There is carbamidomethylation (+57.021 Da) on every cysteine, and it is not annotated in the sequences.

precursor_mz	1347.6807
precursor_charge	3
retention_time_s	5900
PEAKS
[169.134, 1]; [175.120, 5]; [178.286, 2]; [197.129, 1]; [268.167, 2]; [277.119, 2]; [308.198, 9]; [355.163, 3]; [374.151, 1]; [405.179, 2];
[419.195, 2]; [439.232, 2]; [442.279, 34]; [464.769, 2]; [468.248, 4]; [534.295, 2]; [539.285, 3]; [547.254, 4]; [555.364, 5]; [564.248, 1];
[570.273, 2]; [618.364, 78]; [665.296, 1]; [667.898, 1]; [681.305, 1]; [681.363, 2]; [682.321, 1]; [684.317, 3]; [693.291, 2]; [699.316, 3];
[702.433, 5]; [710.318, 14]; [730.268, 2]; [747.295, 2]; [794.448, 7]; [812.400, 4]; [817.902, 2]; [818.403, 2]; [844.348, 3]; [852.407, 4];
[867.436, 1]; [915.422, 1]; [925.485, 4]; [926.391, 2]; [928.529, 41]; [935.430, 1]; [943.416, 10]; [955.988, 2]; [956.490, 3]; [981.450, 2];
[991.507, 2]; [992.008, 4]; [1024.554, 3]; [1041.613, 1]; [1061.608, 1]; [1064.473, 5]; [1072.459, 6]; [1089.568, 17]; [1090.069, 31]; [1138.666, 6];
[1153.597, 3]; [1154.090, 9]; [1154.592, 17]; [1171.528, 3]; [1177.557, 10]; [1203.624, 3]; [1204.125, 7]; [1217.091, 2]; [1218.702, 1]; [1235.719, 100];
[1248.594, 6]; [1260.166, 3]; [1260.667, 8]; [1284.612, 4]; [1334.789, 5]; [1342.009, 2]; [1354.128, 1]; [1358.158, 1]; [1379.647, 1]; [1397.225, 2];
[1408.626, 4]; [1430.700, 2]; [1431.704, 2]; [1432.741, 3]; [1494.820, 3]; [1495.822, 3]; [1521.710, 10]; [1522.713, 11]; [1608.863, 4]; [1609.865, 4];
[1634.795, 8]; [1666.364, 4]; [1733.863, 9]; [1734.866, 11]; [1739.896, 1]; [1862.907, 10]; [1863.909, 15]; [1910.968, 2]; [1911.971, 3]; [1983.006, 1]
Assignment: AAFEQYPQEIACIIVEPVAGNMNCVPPLPEFLPGLR at M+1 - 80%; else AAFEQYPQEIACIIVEPVAGN[+0.9840]MNCVPPLPEFLPGLR - 5%
From protein: Glutamate-1-semialdehyde 2,1-aminomutase (hemL, P23893)
Protein's organism: Escherichia coli
Fragment annotation for the first candidate: y1 = 175.12, y4 = 442.28, y5 = 555.36, y6 = 702.43, y8 = 928.53, y8 2+ = 464.77, y9 = 1041.61, y10 = 1138.67, y11 = 1235.72, y11 2+ = 618.36, y12 = 1334.79, y12 2+ = 667.90, y13 = 1494.82, y14 = 1608.86, y15 = 1739.90, y17 = 1910.97, y17 2+ = 955.99, y18 2+ = 991.51, y20 2+ = 1089.57, y21 2+ = 1154.09, y22 2+ = 1203.62, y23 2+ = 1260.17, b4 = 419.20, b5 = 547.25, b6 = 710.32, b8 = 935.43, b9 = 1064.47, b10 = 1177.56, b11 = 1248.59, b12 = 1408.63, b13 = 1521.71, b14 = 1634.80, b15 = 1733.86, b16 = 1862.91, y11-NH3 = 1218.70, b6-NH3 = 693.29, a6 = 682.32, internal-PV-CO = 169.13, internal-PV = 197.13, internal-PVA = 268.17, internal-FE = 277.12, internal-PPL = 308.20, internal-PQE = 355.16, internal-NCV = 374.15, internal-FEQ = 405.18, internal-PVAGN = 439.23, internal-PQEI = 468.25, internal-PPLPE = 534.30, internal-PQEIA = 539.29, internal-PVAGNM = 570.27, internal-PPLPEF = 681.36, internal-PQEIAC = 699.32, y17 2+ 13C = 956.49, y18 2+ 13C = 992.01, y20 2+ 13C = 1090.07, y21 2+ 13C = 1154.59, y22 2+ 13C = 1204.13, y23 2+ 13C = 1260.67, y13 13C = 1495.82, b13 13C = 1522.71, y14 13C = 1609.87, b15 13C = 1734.87, b16 13C = 1863.91, y17 13C = 1911.97

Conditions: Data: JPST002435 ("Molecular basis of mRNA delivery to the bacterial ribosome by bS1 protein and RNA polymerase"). Taxonomy: Escherichia coli. The sample: fraction: peptide SEC fraction 5. Proteins were digested with trypsin. Note that the data were acquired on Orbitrap Fusion Lumos with HCD fragmentation.